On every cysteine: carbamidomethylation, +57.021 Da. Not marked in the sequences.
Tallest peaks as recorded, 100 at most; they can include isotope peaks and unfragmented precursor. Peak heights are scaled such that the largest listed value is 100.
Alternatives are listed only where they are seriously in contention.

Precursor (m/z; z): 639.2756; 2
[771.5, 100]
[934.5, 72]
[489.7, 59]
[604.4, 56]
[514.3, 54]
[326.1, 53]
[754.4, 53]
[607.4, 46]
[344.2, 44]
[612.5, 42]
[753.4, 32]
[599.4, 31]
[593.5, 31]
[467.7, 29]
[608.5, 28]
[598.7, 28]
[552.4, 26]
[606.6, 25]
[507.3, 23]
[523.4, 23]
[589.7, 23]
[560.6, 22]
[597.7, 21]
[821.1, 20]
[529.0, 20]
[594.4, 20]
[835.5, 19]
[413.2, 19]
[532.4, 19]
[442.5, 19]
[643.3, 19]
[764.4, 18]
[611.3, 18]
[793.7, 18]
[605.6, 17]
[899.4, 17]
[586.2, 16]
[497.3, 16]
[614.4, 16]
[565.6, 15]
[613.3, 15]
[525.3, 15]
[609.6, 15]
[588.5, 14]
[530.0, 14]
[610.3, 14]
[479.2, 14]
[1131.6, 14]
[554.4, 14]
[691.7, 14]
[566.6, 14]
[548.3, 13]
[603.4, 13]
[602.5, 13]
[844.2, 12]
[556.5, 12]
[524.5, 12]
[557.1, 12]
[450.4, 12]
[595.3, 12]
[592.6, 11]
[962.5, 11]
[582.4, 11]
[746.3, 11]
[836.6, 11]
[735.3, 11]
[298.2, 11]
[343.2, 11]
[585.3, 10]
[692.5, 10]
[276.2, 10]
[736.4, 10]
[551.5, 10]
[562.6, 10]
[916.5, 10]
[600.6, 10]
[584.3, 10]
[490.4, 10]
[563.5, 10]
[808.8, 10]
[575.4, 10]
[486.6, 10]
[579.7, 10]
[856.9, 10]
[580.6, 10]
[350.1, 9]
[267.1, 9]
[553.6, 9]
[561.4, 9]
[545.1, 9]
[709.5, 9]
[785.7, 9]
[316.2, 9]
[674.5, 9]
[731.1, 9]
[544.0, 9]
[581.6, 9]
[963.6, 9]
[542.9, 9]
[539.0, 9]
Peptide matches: {"(+27.99)-EWYQETHEK": 0.85}
Modifications: formylation on the N-terminus
Molecular formula: C57H76N14O20
Calculated mass: 1276.5360 Da
Precursor mass error: +0.5 ppm
Matched intensity: 28%
Bond coverage: 6 of 8
Neutral mass: 1276.537 Da
Residues the ladder does not order: E1-W2, E8-K9
Peak assignments: y(2) at 276.2; a(2) at 316.2; b(2)-H2O at 326.1; b(2) at 344.2; y(3) at 413.2; a(3) at 479.2; y(4)-NH3 at 497.3; b(3) at 507.3; y(4) at 514.3; y(5) at 643.3; b(5)-H2O at 746.3; y(6)-NH3 at 754.4; b(5) at 764.4; y(6) at 771.5; y(7)-H2O at 916.5; y(7) at 934.5

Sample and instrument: The study's record names Mus musculus and Rattus norvegicus. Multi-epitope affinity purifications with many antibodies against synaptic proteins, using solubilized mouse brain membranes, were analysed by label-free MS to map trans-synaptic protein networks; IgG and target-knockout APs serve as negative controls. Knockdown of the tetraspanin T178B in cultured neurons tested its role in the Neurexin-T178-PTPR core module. The sample: material: brain membrane fraction; treatment: affinity purification with anti-GBRG2; method: Orbitrap Elite, CID top10. The digestion used trypsin. The fragment scans are low resolution (about ±0.5 m/z).